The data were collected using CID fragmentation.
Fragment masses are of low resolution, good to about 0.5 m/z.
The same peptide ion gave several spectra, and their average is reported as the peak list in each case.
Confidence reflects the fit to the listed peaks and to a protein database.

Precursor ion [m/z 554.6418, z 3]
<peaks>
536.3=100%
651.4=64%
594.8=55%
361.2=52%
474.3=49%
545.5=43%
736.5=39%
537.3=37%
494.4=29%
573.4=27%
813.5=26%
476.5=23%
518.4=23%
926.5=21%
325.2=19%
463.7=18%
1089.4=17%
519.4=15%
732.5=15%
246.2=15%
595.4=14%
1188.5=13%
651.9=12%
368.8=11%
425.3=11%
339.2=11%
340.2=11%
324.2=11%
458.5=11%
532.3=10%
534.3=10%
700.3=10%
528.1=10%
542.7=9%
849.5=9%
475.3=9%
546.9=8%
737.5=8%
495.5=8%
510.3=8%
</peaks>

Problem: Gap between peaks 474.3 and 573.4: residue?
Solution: The residue mass of valine (V) is 99.1, which matches the gap of 99.1.

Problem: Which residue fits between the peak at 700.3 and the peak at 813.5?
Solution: The gap is 113.2, which matches leucine or isoleucine (L/I), residue mass 113.1.

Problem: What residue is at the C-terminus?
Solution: Arginine (R)

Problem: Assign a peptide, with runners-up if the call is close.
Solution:
1) VVEASDVILYVLDAR [0.99]

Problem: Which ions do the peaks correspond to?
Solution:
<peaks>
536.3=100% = b10-H2O^2
651.4=64% = b12^2
594.8=55% = b11^2
361.2=52% = y3
474.3=49% = y4
545.5=43% = b10^2
736.5=39% = y6
537.3=37% = ?
494.4=29% = ?
573.4=27% = y5
813.5=26% = b8
476.5=23% = ?
518.4=23% = ?
926.5=21% = b9
325.2=19% = ?
463.7=18% = b9^2
1089.4=17% = ?
519.4=15% = ?
732.5=15% = y13^2
246.2=15% = y2
595.4=14% = ?
1188.5=13% = ?
651.9=12% = ?
368.8=11% = y6^2
425.3=11% = y7^2
339.2=11% = ?
340.2=11% = ?
324.2=11% = ?
458.5=11% = ?
532.3=10% = ?
534.3=10% = ?
700.3=10% = b7
528.1=10% = ?
542.7=9% = ?
849.5=9% = y7
475.3=9% = y4 isotope
546.9=8% = ?
737.5=8% = y6 isotope
495.5=8% = ?
510.3=8% = ?
</peaks>